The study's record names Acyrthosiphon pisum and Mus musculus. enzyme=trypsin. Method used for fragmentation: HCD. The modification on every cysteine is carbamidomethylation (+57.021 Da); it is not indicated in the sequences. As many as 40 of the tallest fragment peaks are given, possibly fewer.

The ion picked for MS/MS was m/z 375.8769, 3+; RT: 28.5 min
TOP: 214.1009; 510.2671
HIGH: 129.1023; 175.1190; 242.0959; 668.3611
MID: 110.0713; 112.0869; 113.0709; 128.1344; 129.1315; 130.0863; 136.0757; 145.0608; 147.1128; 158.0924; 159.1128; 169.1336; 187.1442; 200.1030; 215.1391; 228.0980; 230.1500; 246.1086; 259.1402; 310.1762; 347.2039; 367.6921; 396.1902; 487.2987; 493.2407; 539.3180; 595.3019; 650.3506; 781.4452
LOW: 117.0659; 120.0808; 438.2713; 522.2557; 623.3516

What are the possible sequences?
VSGTLETKYK (confident, 99%)

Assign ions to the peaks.
147.1128 (y(1)+), 310.1762 (y(2)+), 438.2713 (y(3)+), 539.3180 (y(4)+), 668.3611 (y(5)+), 781.4452 (y(6)+), 129.1023 (y(1)-H2O+), 130.0863 (y(1)-NH3+), 650.3506 (y(5)-H2O+), 159.1128 (a(2)+), 136.0757 (immonium Y)